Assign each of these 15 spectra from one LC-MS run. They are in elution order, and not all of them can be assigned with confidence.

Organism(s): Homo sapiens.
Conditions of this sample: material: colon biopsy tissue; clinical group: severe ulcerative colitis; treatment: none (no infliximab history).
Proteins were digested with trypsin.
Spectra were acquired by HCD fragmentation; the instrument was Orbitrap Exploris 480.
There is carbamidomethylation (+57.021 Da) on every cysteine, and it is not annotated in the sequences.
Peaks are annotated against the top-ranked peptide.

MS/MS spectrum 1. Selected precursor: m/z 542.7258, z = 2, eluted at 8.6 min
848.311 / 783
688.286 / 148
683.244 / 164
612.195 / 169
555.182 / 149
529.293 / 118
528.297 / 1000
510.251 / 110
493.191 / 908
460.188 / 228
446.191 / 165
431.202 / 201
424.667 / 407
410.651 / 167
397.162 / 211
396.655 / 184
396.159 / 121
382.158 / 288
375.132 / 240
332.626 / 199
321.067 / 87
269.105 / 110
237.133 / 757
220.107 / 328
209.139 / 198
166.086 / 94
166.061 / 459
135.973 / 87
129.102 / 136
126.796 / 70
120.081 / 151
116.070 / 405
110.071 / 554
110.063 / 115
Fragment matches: 166.09 y1 +F; 431.20 y4 +HGA; 688.29 y6 +CP; 848.31 y7 +C; 493.19 y8^2 +H; 237.13 b2 +VH; 397.16 b3 +C; 396.16 b6^2 +CPH; 424.67 b7^2 +G; 460.19 b8^2 +A; 209.14 a2; 321.07 CC internal; 555.18 HCCP internal; 110.07 imm(H); 120.08 imm(F)
Hits:
  VHCCPHGAF | 0.99

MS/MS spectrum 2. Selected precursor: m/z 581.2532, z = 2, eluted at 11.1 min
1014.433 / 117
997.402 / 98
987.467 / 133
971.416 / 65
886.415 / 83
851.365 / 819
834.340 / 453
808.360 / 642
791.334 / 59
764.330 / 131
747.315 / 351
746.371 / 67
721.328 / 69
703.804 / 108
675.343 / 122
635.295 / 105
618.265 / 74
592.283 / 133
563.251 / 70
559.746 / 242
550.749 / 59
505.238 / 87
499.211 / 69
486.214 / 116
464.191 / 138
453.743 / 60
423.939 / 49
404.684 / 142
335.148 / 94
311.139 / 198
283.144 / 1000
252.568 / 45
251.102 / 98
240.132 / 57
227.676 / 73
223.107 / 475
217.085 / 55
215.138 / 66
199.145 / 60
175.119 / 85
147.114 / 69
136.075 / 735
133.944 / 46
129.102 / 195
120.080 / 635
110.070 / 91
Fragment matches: 175.12 y1 +R; 335.15 y2 +C; 464.19 y3 +E; 635.30 y4 +K(+43.01); 764.33 y5 +E; 851.37 y6 +S; 1014.43 y7 +Y; 311.14 b2 +FY; 618.27 y4-NH3; 747.32 y5-NH3; 834.34 y6-NH3; 997.40 y7-NH3; 499.21 y7-NH3^2; 283.14 a2; 223.11 YS-CO internal; 251.10 YS internal; 120.08 imm(F); 136.08 imm(Y)
Hits:
  FYSEK(+43.01)ECR | 0.75
  (+43.01)-FYSEKECR | 0.10

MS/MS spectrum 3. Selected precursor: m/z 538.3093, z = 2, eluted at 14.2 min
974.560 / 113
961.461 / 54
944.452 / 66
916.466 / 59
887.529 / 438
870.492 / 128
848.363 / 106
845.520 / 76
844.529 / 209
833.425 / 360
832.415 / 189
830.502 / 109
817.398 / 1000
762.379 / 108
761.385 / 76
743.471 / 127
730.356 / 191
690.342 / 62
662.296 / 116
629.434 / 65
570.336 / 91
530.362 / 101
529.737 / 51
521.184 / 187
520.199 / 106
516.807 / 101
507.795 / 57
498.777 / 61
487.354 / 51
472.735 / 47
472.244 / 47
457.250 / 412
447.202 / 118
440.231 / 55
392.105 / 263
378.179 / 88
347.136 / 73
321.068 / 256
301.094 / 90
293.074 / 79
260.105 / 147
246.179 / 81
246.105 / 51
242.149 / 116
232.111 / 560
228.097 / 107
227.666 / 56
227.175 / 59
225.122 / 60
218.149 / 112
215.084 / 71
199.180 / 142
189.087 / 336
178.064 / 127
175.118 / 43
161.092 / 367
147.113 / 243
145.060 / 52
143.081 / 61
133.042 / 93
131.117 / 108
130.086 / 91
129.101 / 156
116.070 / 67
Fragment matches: 147.11 y1 +K; 246.18 y2 +V; 530.36 y4 +K(+43.01)I; 629.43 y5 +V; 830.50 y7 +NS; 887.53 y8 +G; 974.56 y9 +S; 189.09 b2 +TS; 246.11 b3 +G; 129.10 y1-H2O; 130.09 y1-NH3; 870.49 y8-NH3; 228.10 b3-H2O; 161.09 a2
Hits:
  TSGNSVK(+43.01)IVK | 0.90

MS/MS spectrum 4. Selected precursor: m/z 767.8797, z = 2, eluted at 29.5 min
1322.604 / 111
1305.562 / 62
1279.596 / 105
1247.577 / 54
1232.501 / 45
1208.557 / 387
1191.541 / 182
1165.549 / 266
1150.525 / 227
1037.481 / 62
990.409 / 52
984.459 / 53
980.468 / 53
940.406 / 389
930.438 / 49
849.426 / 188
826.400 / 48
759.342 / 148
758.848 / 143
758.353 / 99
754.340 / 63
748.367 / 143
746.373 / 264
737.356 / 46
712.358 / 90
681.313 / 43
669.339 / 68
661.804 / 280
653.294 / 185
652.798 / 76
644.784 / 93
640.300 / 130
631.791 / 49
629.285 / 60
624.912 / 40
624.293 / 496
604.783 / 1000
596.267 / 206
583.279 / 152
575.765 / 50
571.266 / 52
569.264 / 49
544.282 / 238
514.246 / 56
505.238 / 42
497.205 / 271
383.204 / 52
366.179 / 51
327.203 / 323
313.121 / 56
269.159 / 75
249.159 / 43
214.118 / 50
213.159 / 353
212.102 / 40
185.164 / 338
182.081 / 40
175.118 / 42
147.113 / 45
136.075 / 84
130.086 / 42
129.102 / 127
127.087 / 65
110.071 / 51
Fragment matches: 182.08 y1 +Y; 313.12 y2 +M; 497.21 y4 +PS; 754.34 y6 +EK; 940.41 y8 +GE; 1208.56 y10 +PK(+43.01); 604.78 y10^2; 1322.60 y11 +N; 661.80 y11^2; 213.16 b2 +IV; 327.20 b3 +N; 1191.54 y10-NH3; 596.27 y10-NH3^2; 652.80 y11-H2O^2; 653.29 y11-NH3^2; 185.16 a2; 212.10 NP internal; 214.12 VN internal; 269.16 PK(+43.01) internal; 383.20 NPK(+43.01) internal; 712.36 PK(+43.01)GEEK internal; 136.08 imm(Y)
Hits:
  IVNPK(+43.01)GEEKPSMY | 0.90

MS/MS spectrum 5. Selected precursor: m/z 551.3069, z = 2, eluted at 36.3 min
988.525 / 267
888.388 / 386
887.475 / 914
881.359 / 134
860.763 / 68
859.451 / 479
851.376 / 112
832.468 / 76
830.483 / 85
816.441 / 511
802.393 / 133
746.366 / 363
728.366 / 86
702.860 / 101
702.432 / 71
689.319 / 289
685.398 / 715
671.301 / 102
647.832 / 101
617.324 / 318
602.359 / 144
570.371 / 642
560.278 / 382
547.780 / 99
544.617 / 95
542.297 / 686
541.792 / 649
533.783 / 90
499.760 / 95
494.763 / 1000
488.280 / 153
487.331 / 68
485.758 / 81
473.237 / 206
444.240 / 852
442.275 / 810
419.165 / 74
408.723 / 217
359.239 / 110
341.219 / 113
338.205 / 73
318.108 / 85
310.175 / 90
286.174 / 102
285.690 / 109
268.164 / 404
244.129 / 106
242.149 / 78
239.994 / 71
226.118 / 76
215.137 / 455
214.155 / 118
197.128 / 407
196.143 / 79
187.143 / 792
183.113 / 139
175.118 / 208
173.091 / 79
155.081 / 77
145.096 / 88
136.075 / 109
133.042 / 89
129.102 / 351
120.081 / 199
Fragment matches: 175.12 y1 +R; 442.28 y4 +PLG; 570.37 y5 +K; 285.69 y5^2; 685.40 y6 +D; 816.44 y7 +M; 408.72 y7^2; 887.48 y8 +A; 444.24 y8^2; 988.53 y9 +T; 494.76 y9^2; 215.14 b2 +LT; 286.17 b3 +A; 485.76 y9-H2O^2; 197.13 b2-H2O; 268.16 b3-H2O; 187.14 a2; 542.30 precursor-H2O^2; 145.10 TA-CO internal; 155.08 TA-H2O internal; 173.09 TA internal; 244.13 DK internal; 318.11 AMD internal
Hits:
  LTAMDKPLGR | 0.99

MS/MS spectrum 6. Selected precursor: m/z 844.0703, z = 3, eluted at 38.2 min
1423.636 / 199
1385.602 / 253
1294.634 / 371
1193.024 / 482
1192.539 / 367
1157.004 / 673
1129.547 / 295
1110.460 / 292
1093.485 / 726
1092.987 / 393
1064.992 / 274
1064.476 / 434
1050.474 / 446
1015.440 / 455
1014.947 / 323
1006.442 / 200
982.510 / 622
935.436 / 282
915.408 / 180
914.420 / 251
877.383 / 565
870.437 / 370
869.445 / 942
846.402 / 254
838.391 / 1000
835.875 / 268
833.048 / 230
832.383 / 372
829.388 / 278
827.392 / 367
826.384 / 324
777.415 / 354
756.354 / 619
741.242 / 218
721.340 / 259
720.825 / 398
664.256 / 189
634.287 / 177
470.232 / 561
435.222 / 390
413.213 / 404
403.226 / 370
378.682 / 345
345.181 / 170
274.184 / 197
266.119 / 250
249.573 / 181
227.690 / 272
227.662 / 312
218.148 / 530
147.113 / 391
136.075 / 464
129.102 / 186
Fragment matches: 147.11 y1 +K; 218.15 y2 +A; 403.23 y4 +GQ; 777.42 y7 +FQV; 914.42 y8 +D(+21.98); 1385.60 y12; 1093.49 y19^2; 345.18 b3 +TSR; 756.35 b7; 378.68 b7^2; 869.45 b8 +I; 435.22 b8^2; 982.51 b9 +I; 877.38 b15^2; 1014.95 b17^2 +FQ; 1064.48 b18^2 +V; 1092.99 b19^2 +G; 1157.00 b20^2 +Q; 1192.54 b21^2 +A; 129.10 y1-H2O; 1006.44 b17-NH3^2; 838.39 precursor-NH3^3; 413.21 QVGQ internal; 470.23 SRPE internal; 136.08 imm(Y); 1015.44 b17^2 isotope
Hits:
  TSRPENAIIYNNNEDFQVGQAK + a sodium ion in place of a proton (+21.982 Da) (site open) | 0.40

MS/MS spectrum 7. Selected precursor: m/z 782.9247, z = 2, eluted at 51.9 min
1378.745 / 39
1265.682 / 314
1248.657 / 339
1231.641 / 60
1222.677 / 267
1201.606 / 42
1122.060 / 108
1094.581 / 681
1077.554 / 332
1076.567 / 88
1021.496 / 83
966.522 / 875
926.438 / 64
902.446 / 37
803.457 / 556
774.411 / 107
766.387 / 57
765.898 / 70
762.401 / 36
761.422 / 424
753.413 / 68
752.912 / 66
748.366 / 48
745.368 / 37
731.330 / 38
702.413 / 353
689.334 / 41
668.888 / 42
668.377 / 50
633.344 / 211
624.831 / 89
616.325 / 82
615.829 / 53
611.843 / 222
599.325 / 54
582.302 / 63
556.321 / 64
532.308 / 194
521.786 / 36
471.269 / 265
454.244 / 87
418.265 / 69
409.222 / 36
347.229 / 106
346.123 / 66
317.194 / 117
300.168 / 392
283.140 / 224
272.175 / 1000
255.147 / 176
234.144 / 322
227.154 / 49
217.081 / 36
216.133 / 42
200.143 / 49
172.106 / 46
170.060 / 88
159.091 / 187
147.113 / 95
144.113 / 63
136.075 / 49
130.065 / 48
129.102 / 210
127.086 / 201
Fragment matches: 147.11 y1 +K; 234.14 y2 +S; 347.23 y3 +I; 418.27 y4 +A; 532.31 y5 +N; 702.41 y7 +GI; 803.46 y8 +T; 966.52 y9 +Y; 1094.58 y10 +Q; 1265.68 y11 +K(+43.01); 633.34 y11^2; 300.17 b2 +WI; 471.27 b3 +K(+43.01); 599.33 b4 +Q; 129.10 y1-H2O; 216.13 y2-H2O; 1076.57 y10-H2O; 1077.55 y10-NH3; 1248.66 y11-NH3; 624.83 y11-NH3^2; 454.24 b3-NH3; 582.30 b4-NH3; 745.37 b5-NH3; 902.45 b7-H2O; 1201.61 b10-NH3; 272.18 a2; 774.41 precursor-NH3^2; 136.08 imm(Y); 159.09 imm(W)
Hits:
  WIK(+43.01)QYTGINAISK | 0.90

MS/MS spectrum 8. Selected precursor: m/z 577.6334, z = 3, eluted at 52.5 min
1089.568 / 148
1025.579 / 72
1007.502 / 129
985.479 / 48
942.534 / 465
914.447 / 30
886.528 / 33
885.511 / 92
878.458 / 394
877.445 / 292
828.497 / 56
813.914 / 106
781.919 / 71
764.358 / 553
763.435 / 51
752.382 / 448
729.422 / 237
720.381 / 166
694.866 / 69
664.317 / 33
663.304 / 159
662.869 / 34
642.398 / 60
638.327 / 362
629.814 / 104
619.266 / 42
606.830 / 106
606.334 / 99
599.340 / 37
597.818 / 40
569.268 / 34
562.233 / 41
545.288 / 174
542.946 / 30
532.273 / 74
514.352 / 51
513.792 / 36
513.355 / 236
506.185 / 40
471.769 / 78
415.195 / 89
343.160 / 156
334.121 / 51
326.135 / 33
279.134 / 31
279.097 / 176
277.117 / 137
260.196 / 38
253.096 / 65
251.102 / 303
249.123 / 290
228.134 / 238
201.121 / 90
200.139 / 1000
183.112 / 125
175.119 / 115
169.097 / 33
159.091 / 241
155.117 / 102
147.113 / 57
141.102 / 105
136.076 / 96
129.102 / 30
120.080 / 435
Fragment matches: 175.12 y1 +R; 729.42 y6; 828.50 y7 +V; 885.51 y8 +G; 942.53 y9 +G; 471.77 y9^2; 1089.57 y10 +M(+15.99); 545.29 y10^2; 638.33 y11^2 +W; 694.87 y12^2 +I; 752.38 y13^2 +D; 228.13 b2 +NI; 343.16 b3 +D; 629.81 y11-NH3^2; 662.87 y12-CH4SO^2; 720.38 y13-CH4SO^2; 326.14 b3-NH3; 200.14 a2; 334.12 WM(+15.99) internal; 415.20 DIW internal; 562.23 DIWM(+15.99) internal; 159.09 imm(W)
Hits:
  NIDIWM(+15.99)GGVSEPLKR | 0.99

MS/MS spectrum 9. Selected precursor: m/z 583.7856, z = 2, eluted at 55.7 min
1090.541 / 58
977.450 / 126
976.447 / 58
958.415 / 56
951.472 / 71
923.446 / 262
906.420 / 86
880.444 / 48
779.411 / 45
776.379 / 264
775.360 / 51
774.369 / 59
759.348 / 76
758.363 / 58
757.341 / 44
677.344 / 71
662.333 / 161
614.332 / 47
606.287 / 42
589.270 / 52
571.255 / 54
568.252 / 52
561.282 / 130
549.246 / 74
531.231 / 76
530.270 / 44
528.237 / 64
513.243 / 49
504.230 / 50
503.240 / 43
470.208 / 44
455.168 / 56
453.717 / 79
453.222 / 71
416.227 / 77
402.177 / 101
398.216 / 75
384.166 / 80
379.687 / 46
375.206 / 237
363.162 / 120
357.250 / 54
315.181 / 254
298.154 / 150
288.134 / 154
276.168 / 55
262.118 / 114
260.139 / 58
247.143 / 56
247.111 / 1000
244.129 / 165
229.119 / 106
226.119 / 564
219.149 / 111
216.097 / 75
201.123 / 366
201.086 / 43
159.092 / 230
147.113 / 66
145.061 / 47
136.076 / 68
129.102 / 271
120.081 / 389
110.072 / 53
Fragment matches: 247.11 y2 +PM; 375.21 y3 +K; 561.28 y4 +W; 662.33 y5 +T; 776.38 y6 +N; 923.45 y7 +F; 145.06 b2 +GS; 244.13 b3 +V; 606.29 b6 +FNT; 758.36 y6-H2O; 759.35 y6-NH3; 379.69 y6-H2O^2; 906.42 y7-NH3; 453.22 y7-H2O^2; 453.72 y7-NH3^2; 226.12 b3-H2O; 216.10 NT internal; 219.15 VF-CO internal; 247.14 VF internal; 260.14 TW-CO internal; 262.12 FN internal; 288.13 TW internal; 315.18 WK internal; 384.17 NTW-H2O internal; 398.22 TWK-H2O internal; 402.18 NTW internal; 416.23 TWK internal; 530.27 NTWK internal; 549.25 FNTW internal; 120.08 imm(F); 159.09 imm(W)
Hits:
  GSVFNTWKPM | 0.99

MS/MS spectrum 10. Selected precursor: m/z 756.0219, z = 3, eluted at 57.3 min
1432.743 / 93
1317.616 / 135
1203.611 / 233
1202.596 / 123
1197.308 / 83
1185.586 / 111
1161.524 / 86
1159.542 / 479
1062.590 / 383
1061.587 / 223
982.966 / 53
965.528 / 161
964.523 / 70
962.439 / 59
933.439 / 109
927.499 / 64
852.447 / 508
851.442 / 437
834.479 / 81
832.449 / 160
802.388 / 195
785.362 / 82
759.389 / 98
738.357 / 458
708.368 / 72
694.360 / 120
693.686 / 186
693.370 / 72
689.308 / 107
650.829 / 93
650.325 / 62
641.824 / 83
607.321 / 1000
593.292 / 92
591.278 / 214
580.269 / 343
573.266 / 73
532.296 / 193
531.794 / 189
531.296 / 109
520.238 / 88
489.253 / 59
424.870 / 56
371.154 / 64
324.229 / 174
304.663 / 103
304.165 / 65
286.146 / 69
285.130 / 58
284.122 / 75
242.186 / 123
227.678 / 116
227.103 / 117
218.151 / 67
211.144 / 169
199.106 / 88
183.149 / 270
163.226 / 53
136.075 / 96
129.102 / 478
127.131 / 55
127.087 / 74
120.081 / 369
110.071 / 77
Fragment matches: 218.15 y2 +AK; 933.44 y8; 1159.54 y10 +PE; 580.27 y10^2; 1317.62 y12 +GT; 286.15 b2 +NK(+43.01); 689.31 b6; 802.39 b7 +I; 129.10 y1-H2O; 785.36 b7-NH3; 120.08 imm(F)
Hits:
  NK(+43.01)MASNIFGTPEENQASWAK | 0.35

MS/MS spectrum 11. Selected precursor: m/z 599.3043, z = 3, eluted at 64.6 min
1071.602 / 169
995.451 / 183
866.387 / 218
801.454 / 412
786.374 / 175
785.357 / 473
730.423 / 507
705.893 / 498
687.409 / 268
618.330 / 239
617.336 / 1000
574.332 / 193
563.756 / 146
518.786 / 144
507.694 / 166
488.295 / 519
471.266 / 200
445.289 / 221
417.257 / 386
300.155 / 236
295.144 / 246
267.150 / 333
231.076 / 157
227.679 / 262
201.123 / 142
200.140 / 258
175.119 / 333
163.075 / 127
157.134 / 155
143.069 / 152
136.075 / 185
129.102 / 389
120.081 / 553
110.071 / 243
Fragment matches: 175.12 y1 +R; 417.26 y3 +AK(+43.01); 488.30 y4 +A; 617.34 y5 +E; 730.42 y6 +L; 801.45 y7 +A; 295.14 b2 +FF; 995.45 b9; 471.27 y4-NH3; 267.15 a2; 120.08 imm(F)
Hits:
  FFVADTANEALEAAK(+43.01)R | 0.40

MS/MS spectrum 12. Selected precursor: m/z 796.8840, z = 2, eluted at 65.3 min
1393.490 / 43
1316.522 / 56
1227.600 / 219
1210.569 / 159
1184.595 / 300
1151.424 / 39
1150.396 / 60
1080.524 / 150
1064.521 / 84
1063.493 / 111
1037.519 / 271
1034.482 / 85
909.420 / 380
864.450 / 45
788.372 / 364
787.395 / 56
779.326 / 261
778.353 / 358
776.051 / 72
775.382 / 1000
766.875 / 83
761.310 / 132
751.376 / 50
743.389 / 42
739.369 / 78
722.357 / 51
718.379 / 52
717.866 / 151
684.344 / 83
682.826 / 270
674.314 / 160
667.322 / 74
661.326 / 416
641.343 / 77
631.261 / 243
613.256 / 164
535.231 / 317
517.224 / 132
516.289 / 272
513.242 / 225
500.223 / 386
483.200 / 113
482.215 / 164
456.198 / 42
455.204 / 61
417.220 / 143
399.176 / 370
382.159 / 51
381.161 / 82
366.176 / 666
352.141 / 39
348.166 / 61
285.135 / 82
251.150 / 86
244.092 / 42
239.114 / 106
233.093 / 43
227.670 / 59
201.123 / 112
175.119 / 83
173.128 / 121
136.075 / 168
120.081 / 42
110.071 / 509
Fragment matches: 175.12 y1 +R; 417.22 y4 +GGQ; 516.29 y5 +V; 909.42 y8 +MFD; 1080.52 y9 +K(+43.01); 1227.60 y10 +F; 682.83 y11^2 +H; 739.37 y12^2 +L; 366.18 b3 +DLH; 513.24 b4 +F; 684.34 b5 +K(+43.01); 1063.49 y9-NH3; 1210.57 y10-NH3; 674.31 y11-NH3^2; 348.17 b3-H2O; 667.32 b5-NH3; 201.12 a2; 788.37 precursor-NH3^2; 110.07 imm(H); 120.08 imm(F)
Hits:
  DLHFK(+43.01)MFDVGGQR | 0.90

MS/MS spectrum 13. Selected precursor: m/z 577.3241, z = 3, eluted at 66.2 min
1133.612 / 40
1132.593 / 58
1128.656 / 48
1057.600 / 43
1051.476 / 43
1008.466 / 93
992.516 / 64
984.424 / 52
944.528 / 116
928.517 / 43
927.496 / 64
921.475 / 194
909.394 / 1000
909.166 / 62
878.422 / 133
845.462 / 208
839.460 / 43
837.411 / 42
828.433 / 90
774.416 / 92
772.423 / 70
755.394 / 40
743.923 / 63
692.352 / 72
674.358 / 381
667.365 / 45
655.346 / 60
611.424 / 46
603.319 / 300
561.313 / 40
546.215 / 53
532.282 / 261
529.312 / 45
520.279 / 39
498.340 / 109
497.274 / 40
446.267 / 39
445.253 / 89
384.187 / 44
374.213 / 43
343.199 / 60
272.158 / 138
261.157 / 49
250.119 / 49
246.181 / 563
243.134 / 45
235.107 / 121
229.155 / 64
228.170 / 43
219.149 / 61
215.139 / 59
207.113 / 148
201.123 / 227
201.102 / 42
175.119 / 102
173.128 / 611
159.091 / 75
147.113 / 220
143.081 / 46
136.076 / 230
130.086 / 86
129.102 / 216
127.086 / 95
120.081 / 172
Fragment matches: 175.12 y1 +R; 374.21 y3 +AQ; 445.25 y4 +A; 532.28 y5 +S; 603.32 y6 +A; 674.36 y7 +A; 845.46 y8 +K(+43.01); 944.53 y9 +V; 1057.60 y10 +L; 529.31 y10^2; 1128.66 y11 +A; 201.12 b2 +SI; 272.16 b3 +A; 343.20 b4 +A; 828.43 y8-NH3; 927.50 y9-NH3; 497.27 b6-H2O; 655.35 b8-H2O; 173.13 a2
Hits:
  SIAAATSALVK(+43.01)AASAAQR | 0.90

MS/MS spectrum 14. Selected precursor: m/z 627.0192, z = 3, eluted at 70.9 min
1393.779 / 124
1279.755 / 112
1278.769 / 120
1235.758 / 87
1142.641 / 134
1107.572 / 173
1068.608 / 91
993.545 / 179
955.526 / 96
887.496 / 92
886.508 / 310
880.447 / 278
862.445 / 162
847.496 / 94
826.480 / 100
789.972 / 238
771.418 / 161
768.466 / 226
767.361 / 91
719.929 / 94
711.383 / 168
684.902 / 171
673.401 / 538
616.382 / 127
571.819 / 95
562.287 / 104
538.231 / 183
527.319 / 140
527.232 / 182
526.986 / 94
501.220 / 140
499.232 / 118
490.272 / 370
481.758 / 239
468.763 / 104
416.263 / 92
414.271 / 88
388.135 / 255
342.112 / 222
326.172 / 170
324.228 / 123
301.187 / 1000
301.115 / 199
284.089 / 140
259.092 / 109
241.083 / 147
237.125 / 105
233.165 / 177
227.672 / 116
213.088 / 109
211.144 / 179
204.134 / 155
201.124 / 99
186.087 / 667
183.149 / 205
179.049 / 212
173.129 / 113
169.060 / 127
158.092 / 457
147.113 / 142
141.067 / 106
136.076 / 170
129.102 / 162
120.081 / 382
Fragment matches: 147.11 y1 +K; 204.13 y2 +G; 301.19 y3 +P; 414.27 y4 +I; 771.42 y7 +HGY; 1142.64 y10 +SLK(+43.01); 571.82 y10^2; 684.90 y12^2 +LI; 789.97 y14^2 +PI; 526.99 y14^3; 847.50 y15^2 +D; 186.09 b2 +NA; 301.12 b3 +D; 129.10 y1-H2O; 169.06 b2-NH3; 284.09 b3-NH3; 158.09 a2; 324.23 PIL internal; 326.17 DPI internal; 136.08 imm(Y); 527.32 y14^3 isotope
Hits:
  NADPILISLK(+43.01)HGYIPGK | 0.90

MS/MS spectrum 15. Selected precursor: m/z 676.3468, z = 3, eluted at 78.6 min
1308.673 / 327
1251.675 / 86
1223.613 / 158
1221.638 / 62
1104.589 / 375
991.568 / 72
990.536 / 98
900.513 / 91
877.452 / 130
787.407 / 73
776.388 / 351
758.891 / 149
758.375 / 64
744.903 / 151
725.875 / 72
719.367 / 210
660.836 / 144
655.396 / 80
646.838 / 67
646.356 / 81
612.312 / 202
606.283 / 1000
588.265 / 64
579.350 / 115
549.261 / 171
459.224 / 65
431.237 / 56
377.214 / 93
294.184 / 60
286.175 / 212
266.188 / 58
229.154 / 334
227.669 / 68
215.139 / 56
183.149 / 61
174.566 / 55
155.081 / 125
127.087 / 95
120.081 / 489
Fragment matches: 377.21 y3 +TTR; 549.26 y5 +GD; 606.28 y6 +G; 719.37 y7 +I; 776.39 y8 +G; 459.22 b4; 877.45 b8; 990.54 b9 +L; 1104.59 b10 +N; 1308.67 b12 +FG; 588.27 y6-H2O; 758.38 y8-H2O; 120.08 imm(F)
Hits:
  (-18.01)-ELFSPLHALNFGIGGDTTR | 0.65